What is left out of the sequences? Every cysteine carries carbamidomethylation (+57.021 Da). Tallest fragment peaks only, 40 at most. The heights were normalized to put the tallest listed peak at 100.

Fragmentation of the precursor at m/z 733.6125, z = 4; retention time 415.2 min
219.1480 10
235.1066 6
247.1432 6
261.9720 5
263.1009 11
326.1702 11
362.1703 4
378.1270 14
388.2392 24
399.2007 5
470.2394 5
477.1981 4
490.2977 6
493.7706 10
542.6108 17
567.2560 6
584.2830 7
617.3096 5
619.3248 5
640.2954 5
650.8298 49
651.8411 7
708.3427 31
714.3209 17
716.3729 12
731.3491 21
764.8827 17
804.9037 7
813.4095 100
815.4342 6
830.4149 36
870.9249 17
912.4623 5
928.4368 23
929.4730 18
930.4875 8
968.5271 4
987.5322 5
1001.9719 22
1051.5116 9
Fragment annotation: y3 +GRR 388.2392, y9++ 493.7706, y12++ +AQD 650.8298, y13++ +D 708.3427, y14++ +L 764.8827, y15++ +P 813.4095, y15+++ 542.6108, y16++ +D 870.9249, y17++ +D 928.4368, y18++ +F 1001.9719, y19++ +V 1051.5116, b6 584.2830, b7 +F 731.3491, b8 +V 830.4149, b9 +V 929.4730, y9-H2O 968.5271, y15-NH3++ 804.9037, b6-NH3 567.2560, b7-NH3 714.3209, b9-NH3 912.4623, FV-CO internal 219.1480, FD-CO internal 235.1066, FV internal 247.1432, FD internal 263.1009, DPL internal 326.1702, VFD internal 362.1703, FDD internal 378.1270, PPGF internal 399.2007, PPGFA internal 470.2394, VFDD internal 477.1981, PGFAFV internal 619.3248
Proposed sequence: NPPGFAFVVFDDPLDAQDAVEALDGRR
Match probability: 90%
Calculated mass: 2930.4199 Da
Mass error: +0.3 ppm
Intensity explained: 90%
Cleavages seen: 12 of 26
Protein match: RRM domain-containing protein (TRIADDRAFT_64092, B3S183)
Residues: 39-65
Observed mass: 2930.421 Da
Residues whose order the peaks leave open: N1-A6, A16-D18, A19-D24, G25-R27

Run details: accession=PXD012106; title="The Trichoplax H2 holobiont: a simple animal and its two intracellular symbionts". Organism of origin: Trichoplax sp. H2. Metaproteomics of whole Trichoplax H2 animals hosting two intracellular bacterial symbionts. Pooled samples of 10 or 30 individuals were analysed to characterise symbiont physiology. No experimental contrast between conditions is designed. Proteins were digested with trypsin. Instrument: Q Exactive, HCD.